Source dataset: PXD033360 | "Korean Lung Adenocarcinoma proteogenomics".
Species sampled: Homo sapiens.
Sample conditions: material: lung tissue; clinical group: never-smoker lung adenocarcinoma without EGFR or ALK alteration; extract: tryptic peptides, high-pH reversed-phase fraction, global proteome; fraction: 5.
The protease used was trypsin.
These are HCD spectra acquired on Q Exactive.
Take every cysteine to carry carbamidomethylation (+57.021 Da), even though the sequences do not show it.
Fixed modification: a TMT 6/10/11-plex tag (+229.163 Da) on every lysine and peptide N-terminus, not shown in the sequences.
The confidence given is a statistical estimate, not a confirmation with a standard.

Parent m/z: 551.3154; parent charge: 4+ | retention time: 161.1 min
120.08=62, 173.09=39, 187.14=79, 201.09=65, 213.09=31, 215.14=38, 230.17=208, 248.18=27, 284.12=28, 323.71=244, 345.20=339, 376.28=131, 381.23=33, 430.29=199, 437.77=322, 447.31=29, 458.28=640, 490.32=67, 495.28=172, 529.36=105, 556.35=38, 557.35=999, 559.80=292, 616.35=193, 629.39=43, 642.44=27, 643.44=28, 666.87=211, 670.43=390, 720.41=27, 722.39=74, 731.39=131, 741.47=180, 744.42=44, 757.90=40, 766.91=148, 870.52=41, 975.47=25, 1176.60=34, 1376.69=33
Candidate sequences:
1. DIVIAETLEDLDRNK, probability 99%
Modified residues: only the fixed ones | Chemical formula: C90[13C]8H166N22[15N]2O32 | Theoretical neutral mass: 2201.2309 Da | Cleavages seen: 14 of 14 | Source protein: Reticulocalbin-3 (RCN3, Q96D15) | Taxon: Homo sapiens | Neutral mass: 2201.232 Da
Interpreted peaks: 376.28: y1, 490.32: y2, 323.71: y3 2+, 381.23: y4 2+, 437.77: y5 2+, 495.28: y6 2+, 559.80: y7 2+, 616.35: y8 2+, 666.87: y9 2+, 731.39: y10 2+, 766.91: y11 2+, 345.20: b1, 458.28: b2, 557.35: b3, 670.43: b4, 741.47: b5, 870.52: b6, 629.39: y3-NH3, 744.42: y4-NH3, 722.39: y10-H2O 2+, 757.90: y11-H2O 2+, 430.29: a2, 529.36: a3, 642.44: a4, 173.09: internal AE-CO, 187.14: internal TL-CO, 201.09: internal AE, 215.14: internal TL, 230.17: cleaved tag